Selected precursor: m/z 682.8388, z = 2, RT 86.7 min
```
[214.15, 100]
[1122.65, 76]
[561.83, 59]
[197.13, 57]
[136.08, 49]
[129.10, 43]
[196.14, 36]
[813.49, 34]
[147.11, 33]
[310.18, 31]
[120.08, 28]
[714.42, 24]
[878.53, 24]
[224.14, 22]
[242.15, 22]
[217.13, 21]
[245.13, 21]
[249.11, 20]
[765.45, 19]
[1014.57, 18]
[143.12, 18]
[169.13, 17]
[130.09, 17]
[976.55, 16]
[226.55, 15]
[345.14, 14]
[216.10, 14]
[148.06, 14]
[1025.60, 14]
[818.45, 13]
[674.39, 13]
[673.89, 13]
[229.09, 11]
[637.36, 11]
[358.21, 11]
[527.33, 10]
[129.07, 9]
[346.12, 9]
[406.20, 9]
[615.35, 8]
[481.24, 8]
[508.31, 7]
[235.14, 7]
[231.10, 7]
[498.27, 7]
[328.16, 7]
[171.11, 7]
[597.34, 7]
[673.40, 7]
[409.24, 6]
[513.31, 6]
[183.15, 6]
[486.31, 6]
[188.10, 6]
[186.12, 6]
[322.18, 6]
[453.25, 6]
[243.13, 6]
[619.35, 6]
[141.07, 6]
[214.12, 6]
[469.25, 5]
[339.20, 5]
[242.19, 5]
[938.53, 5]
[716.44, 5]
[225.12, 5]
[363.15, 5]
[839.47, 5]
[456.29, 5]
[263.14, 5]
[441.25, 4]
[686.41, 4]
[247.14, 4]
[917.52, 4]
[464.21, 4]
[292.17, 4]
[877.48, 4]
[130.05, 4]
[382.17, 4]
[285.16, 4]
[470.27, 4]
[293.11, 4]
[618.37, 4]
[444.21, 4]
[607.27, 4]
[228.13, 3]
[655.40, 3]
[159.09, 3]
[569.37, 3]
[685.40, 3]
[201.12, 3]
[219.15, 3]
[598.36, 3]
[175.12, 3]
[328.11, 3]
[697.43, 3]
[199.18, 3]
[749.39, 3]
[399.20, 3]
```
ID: GINNVLEYVNTE
Confidence in the match: highly likely
Other candidates: none found
Mods: none | Elemental formula: C59H93N15O22 | Monoisotopic mass: 1363.6620 Da | Mass error: +0.8 ppm | Cleavages seen: 7 of 11 | Source protein: sucrose-phosphate synthase (Ferpe_0508, H9UAV3) | Location: 301-312 | Termini: one end was not made by the enzyme | Order taken from the database: G1-I2, L6-V9
Annotated peaks: 148.06 is y1, 249.11 is y2, 363.15 is y3, 171.11 is b2, 285.16 is b3, 399.20 is b4, 498.27 is b5, 130.05 is y1-H2O, 231.10 is y2-H2O, 345.14 is y3-H2O, 346.12 is y3-NH3, 444.21 is y4-H2O, 607.27 is y5-H2O, 382.17 is b4-NH3, 481.24 is b5-NH3, 143.12 is a2, 470.27 is a5, 136.08 is immonium Y

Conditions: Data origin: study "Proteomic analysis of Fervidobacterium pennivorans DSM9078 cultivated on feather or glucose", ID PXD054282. The sample was prepared from Fervidobacterium pennivorans DSM 9078. The digestion used trypsin. Spectra were acquired on Orbitrap Exploris 480.